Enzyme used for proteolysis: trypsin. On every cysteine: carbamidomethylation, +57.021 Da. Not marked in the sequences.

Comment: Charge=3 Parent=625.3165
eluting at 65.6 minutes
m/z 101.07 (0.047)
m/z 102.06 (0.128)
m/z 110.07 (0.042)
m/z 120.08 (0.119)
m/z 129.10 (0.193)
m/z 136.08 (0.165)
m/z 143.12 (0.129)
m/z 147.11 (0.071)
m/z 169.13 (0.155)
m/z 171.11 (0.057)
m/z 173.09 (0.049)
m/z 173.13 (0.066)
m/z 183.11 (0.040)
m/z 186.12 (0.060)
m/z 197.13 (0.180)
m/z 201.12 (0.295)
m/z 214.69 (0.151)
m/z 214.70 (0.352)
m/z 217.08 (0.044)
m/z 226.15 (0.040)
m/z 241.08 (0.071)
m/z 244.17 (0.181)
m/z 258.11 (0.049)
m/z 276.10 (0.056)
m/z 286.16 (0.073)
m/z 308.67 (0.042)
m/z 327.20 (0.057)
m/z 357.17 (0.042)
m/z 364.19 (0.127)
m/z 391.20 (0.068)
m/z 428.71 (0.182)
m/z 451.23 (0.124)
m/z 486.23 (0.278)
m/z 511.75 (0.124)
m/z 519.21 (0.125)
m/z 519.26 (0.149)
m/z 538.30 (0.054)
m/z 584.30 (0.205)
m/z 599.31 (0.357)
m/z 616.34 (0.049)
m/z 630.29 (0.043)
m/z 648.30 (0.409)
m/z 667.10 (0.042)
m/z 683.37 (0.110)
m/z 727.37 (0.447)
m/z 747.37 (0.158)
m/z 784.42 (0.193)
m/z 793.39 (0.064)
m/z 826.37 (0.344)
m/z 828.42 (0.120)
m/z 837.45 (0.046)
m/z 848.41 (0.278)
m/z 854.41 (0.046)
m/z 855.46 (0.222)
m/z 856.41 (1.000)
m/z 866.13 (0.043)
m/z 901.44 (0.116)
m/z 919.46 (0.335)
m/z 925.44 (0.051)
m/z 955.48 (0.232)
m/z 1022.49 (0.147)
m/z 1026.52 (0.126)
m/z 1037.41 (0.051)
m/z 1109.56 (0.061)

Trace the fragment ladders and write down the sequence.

Precursor m/z 625.3165, charge 3+, neutral mass 1872.928 Da.

Reading the y ions from the C-terminus, with water plus a proton (19.018) as the start:
y1 147.11: +128.09 = K
y2 244.17: +97.06 = P
y3 391.20: +147.03 = M(+15.99)
y4 519.26: +128.06 = Q
y5 648.30: +129.04 = E
y6 747.37: +99.07 = V
y7 848.41: +101.04 = T
y8 919.46: +71.05 = A
Between the last y ion and the whole peptide (MH+): 954.47 = an unresolved gap

b series (read from the N-terminus; start 1.007, a proton):
b? 486.23: +485.22 = an unresolved gap
b? 599.31: +113.08 = L/I
b? 727.37: +128.06 = Q
b? 856.41: +129.04 = E
b? 955.48: +99.07 = V
b? 1026.52: +71.04 = A

Putting the steps together: [485.22]LQEVATVEQM[+15.9949]PK. This is not a full sequence. I and L are not distinguished.

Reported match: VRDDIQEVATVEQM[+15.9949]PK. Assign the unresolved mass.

485.22 Da is VRDD, whose residues add up to 485.223.
The whole peptide comes to 1872.925 Da, against 1872.928 measured.

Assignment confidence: secure
Annotation:
* 856.41 = b7
* 727.37 = b6
* 648.30 = y5
* 599.31 = b5
* 919.46 = y8
* 201.12 = TV internal
* 486.23 = b4
* 848.41 = y7
* 955.48 = b8
* 855.46 = y8-CH4SO
* 584.30 = y5-CH4SO
* 784.42 = y7-CH4SO
* 129.10 = y1-H2O
* 428.71 = b7++
* 244.17 = y2
* 747.37 = y6
* 519.26 = y4
* 143.12 = VA-CO internal
* 102.06 = imm(E)
* 364.19 = b6++
* 1026.52 = b9
* 451.23 = y8-H2O++
* 828.42 = a7
* 120.08 = b2-NH3++
* 901.44 = y8-H2O
* 683.37 = y6-CH4SO
* 147.11 = y1
* 391.20 = y3
* 173.13 = TV-CO internal
* 1109.56 = b10-H2O
* 327.20 = y3-CH4SO
* 171.11 = VA internal
* 276.10 = QM[+15.9949] internal
* 258.11 = QE internal
* 173.09 = AT internal
* 101.07 = imm(Q)
* 630.29 = y5-H2O
* 357.17 = DIQ internal
* 183.11 = TV-H2O internal
* 226.15 = y2-H2O